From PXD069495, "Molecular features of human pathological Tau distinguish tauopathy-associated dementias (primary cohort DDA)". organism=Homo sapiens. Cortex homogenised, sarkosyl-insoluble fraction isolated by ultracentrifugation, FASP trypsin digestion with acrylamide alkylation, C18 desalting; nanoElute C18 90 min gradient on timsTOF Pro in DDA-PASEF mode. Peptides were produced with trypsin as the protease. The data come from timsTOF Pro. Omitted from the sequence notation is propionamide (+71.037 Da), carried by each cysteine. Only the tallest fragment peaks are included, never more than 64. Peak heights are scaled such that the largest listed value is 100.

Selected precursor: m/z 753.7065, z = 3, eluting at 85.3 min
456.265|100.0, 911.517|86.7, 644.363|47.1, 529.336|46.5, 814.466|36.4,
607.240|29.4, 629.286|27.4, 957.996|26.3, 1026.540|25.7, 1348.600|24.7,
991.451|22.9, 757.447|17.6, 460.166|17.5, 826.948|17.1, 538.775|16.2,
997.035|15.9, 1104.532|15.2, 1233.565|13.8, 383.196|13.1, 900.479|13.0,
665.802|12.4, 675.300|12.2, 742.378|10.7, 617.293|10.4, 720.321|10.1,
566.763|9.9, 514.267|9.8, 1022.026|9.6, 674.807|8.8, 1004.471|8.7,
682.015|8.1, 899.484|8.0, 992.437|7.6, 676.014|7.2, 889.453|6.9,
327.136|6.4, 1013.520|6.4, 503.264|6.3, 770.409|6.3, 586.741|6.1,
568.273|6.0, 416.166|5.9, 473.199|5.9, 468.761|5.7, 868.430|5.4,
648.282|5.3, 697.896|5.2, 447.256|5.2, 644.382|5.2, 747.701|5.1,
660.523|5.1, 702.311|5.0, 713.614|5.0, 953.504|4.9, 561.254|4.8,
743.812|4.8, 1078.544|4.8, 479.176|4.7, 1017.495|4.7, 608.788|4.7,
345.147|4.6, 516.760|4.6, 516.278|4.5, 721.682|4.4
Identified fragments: 383.196 = internal-DPGI | 447.256 = y9-H2O++ | 456.265 = y9++ | 460.166 = b4+ | 514.267 = internal-RDLE | 529.336 = y5+ | 607.240 = b5+ | 617.293 = b10++ | 644.363 = y6+ | 665.802 = b11-H2O++ | 674.807 = b11++ | 702.311 = b6-H2O+ | 720.321 = b6+ | 747.701 = prec-H2O+++ | 757.447 = y7+ | 770.409 = y14++ | 814.466 = y8+ | 826.948 = y15++ | 900.479 = y16++ | 911.517 = y9+ | 957.996 = y17++ | 991.451 = b8+ | 1013.520 = y18-NH3++ | 1022.026 = y18++ | 1026.540 = y10+ | 1104.532 = b9+ | 1233.565 = b10+ | 1348.600 = b11+
Rank 1: DTQDFIRDLEDPGIDPSVVK
ID confidence: confident, 99%
Next best: n/a
Calculated monoisotopic mass: 2258.1067 Da
Error: -4.0 ppm
Bonds covered: 13 of 19
Measured neutral mass: 2258.098 Da
Order not fixed by the main ion series: D1-T2, R7-D8, P16-K20